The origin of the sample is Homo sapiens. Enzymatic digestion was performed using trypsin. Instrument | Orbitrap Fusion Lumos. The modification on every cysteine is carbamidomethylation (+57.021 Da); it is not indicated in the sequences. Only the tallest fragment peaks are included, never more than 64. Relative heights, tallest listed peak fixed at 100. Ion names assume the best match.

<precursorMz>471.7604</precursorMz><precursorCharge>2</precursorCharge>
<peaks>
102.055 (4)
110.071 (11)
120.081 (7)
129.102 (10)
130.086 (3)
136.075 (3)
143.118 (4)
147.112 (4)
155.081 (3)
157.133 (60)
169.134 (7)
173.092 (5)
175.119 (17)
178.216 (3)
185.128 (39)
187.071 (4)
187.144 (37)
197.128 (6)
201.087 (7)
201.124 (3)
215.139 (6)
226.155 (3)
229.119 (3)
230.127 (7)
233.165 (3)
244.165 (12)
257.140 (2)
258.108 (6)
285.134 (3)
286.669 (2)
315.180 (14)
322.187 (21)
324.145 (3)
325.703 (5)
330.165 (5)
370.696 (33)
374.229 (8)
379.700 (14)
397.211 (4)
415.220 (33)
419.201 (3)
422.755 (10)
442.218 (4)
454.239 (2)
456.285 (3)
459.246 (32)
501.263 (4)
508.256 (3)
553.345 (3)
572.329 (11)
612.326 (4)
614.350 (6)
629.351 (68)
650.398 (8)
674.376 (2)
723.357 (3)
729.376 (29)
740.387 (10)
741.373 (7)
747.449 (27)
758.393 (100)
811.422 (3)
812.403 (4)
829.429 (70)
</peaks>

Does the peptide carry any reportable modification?
The answer is no.

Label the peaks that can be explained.
102.055 is E immonium, 110.071 is H immonium, 120.081 is F immonium, 157.133 is a2, 173.092 is AE-CO internal, 175.119 is y1, 185.128 is b2, 187.071 is EG internal, 201.087 is AE internal, 257.140 is HF-CO internal, 258.108 is AEG internal, 285.134 is HF internal, 286.669 is y4(2+), 315.180 is y5(2+), 322.187 is y2, 370.696 is y6-H2O(2+), 379.700 is y6(2+), 415.220 is y7(2+), 442.218 is y3-NH3, 459.246 is y3, 572.329 is y4, 612.326 is y5-NH3, 629.351 is y5, 740.387 is y6-H2O, 741.373 is y6-NH3, 758.393 is y6, 811.422 is y7-H2O, 812.403 is y7-NH3, 829.429 is y7

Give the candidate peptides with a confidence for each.
LAEGLHFR (prob. 99%)